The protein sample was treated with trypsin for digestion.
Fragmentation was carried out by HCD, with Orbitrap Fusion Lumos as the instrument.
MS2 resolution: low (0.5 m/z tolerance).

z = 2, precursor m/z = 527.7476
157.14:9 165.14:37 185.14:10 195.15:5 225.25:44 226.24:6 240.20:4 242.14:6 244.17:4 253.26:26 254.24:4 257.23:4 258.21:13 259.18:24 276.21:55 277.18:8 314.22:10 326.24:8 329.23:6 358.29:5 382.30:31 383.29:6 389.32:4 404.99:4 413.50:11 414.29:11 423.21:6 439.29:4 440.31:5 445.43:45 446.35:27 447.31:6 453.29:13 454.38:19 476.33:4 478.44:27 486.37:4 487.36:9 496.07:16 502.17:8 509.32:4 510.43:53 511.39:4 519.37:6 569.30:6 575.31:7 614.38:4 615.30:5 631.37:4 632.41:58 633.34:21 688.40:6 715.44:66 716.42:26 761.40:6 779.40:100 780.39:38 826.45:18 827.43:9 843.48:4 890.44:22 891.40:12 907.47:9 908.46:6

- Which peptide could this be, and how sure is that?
  FQM(ox)GEGLEK
Estimated confidence: confident, 99%
Other possibilities: nothing close

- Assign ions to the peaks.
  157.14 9 none
165.14 37 none
185.14 10 none
195.15 5 none
225.25 44 none
226.24 6 none
240.20 4 none
242.14 6 none
244.17 4 none
253.26 26 none
254.24 4 none
257.23 4 none
258.21 13 b2-H2O or y2-H2O
259.18 24 b2-NH3 or y2-NH3
276.21 55 y2 or b2
277.18 8 none
314.22 10 none
326.24 8 none
329.23 6 none
358.29 5 none
382.30 31 none
383.29 6 none
389.32 4 y3
404.99 4 none
413.50 11 none
414.29 11 none
423.21 6 b3
439.29 4 none
440.31 5 none
445.43 45 y8-H2O^2
446.35 27 y4
447.31 6 y4 isotope
453.29 13 none
454.38 19 y8^2
476.33 4 none
478.44 27 none
486.37 4 none
487.36 9 none
496.07 16 none
502.17 8 none
509.32 4 none
510.43 53 none
511.39 4 none
519.37 6 none
569.30 6 none
575.31 7 y5
614.38 4 y6-H2O
615.30 5 y6-NH3
631.37 4 none
632.41 58 y6
633.34 21 y6 isotope
688.40 6 none
715.44 66 none
716.42 26 none
761.40 6 none
779.40 100 y7
780.39 38 y7 isotope
826.45 18 none
827.43 9 none
843.48 4 none
890.44 22 b8-H2O or y8-NH3
891.40 12 none
907.47 9 y8
908.46 6 b8

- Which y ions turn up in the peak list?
  y3, y4, y5, y6, y7 and y8.